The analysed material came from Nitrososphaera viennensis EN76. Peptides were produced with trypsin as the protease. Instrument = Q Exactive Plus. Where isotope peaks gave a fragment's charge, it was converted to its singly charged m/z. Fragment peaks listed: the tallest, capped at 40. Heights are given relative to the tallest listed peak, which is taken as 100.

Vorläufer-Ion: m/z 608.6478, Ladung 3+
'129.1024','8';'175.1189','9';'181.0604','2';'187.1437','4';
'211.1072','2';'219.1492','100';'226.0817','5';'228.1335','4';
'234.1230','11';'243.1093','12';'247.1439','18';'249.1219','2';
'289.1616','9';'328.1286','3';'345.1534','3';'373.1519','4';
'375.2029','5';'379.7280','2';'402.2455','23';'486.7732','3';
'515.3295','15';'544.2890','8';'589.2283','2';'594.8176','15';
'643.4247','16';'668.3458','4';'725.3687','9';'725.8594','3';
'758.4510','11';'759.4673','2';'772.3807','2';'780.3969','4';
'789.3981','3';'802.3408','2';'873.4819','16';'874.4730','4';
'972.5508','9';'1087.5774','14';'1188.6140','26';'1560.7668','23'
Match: FVQNFTDVDDKIINR (0.99)
Molecular formula: C81H126N22O26; Monoisotopic mass: 1822.9214 Da; Precursor error: +0.1 ppm; Bonds covered: 13 of 14; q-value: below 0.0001; Measured neutral mass: 1822.922 Da
Interpreted peaks:
y1	175.1189
a2	219.1492
int. VQ	228.1335
int. QN	243.1093
b2	247.1439
int. FT	249.1219
y2	289.1616
b3	375.2029
y6^2+	379.7280
y3	402.2455
y8^2+	486.7732
y4	515.3295
y9^2+	544.2890
y10^2+	594.8176
y5	643.4247
y11^2+	668.3458
y12^2+	725.3687
y6	758.4510
y13-H2O^2+	780.3969
y13^2+	789.3981
y7	873.4819
y8	972.5508
y9	1087.5774
y10	1188.6140
y13-NH3	1560.7668